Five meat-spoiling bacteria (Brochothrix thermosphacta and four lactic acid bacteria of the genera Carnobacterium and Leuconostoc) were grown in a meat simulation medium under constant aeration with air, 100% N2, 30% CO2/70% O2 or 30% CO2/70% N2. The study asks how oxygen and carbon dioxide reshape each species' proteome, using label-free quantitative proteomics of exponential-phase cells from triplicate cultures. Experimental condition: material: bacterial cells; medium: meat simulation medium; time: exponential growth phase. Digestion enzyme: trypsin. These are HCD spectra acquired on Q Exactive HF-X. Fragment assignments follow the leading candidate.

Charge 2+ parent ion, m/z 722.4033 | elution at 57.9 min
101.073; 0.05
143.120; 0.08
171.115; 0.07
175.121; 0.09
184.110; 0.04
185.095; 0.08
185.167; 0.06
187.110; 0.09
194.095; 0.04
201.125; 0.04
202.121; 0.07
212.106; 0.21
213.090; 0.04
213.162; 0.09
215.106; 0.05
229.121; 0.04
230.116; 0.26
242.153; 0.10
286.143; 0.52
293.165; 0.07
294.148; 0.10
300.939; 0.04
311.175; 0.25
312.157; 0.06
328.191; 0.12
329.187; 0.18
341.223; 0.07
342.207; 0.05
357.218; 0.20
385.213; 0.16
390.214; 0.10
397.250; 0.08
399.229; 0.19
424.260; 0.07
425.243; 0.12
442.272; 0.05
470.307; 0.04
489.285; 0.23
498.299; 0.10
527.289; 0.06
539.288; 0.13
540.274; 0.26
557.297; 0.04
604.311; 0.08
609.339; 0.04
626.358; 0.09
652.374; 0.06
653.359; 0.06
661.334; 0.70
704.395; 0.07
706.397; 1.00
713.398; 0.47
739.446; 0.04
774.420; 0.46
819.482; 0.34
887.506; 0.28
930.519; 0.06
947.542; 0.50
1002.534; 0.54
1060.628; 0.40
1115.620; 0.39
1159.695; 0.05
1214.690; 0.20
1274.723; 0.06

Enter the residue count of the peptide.
13 amino acid residues.

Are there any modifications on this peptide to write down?
No, nothing to report.

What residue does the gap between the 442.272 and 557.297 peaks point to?
The residue matching the gap of 115.025 is aspartate (D), residue mass 115.027.

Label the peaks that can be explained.
101.073 a1; 143.120 internal LG-28; 171.115 internal LG; 175.121 y1; 185.167 internal VI-28; 187.110 internal VS; 201.125 internal TV; 202.121 a2; 212.106 b2-18; 213.090 b2-17; 213.162 internal VI; 215.106 internal DV; 229.121 internal ID; 230.116 b2; 286.143 internal LGD; 311.175 b3-18; 312.157 b3-17; 328.191 internal VID; 329.187 b3; 342.207 internal IDL; 385.213 internal LGDV; 390.214 y3; 399.229 internal DLLG; 424.260 b4-18; 425.243 b4-17; 442.272 b4; 489.285 y4; 539.288 b5-18; 540.274 b5-17; 557.297 b5; 604.311 y5; 652.374 b6-18; 653.359 b6-17; 661.334 y6; 713.398 precursor-18^2+; 774.420 y7; 887.506 y8; 1002.534 y9; 1115.620 y10; 1214.690 y11

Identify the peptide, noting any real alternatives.
QTVIDLLGDVSQR [very high, 99%]

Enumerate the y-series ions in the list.
y1, y3, y4, y5, y6, y7, y8, y9, y10 and y11.

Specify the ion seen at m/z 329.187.
The ion b3 gives the peak at m/z 329.187; it corresponds to the first 3 residues (QTV), charge 1+.

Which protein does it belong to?
Pseudouridine synthase (KII88_07675, A0AB35G0T3, Leuconostoc gelidum), residues 87 to 99 (not unique: other genes encoding it, 1).